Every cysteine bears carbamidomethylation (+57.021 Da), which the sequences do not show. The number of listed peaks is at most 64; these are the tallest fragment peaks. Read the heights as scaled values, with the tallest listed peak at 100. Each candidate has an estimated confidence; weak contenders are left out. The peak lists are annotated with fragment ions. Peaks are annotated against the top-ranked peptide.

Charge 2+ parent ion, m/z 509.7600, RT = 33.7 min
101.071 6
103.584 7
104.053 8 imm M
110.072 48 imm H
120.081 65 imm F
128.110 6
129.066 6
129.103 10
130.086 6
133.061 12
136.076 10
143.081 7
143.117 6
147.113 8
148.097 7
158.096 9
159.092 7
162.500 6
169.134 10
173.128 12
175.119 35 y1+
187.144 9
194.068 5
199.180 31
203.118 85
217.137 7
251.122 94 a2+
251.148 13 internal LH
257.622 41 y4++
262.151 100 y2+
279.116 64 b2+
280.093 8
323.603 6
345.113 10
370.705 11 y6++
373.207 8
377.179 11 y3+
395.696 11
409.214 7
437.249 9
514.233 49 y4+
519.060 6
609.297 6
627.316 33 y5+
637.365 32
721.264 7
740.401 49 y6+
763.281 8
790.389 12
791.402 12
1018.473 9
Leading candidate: FMLLHDSR
Assignment confidence: secure, 99%
Other possibilities: none in contention
Mods: none
Molecular formula: C45H71N13O12S
Monoisotopic mass: 1017.5066 Da
Mass error: -1.1 ppm
Matched intensity: 59%
Bonds covered: 6 of 7
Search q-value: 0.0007
Neutral mass: 1017.505 Da
Residues the ladder does not order: F1-M2

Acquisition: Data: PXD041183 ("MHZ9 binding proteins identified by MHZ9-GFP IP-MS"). Organism of origin: Oryza sativa. Sample details: material: etiolated seedlings; treatment: ethylene; dose: 10 μL/L; time: 8 h ethylene, 2-day-old seedlings; extract: GFP-Trap immunoprecipitation. Proteins were digested with trypsin. Data were collected on Q Exactive.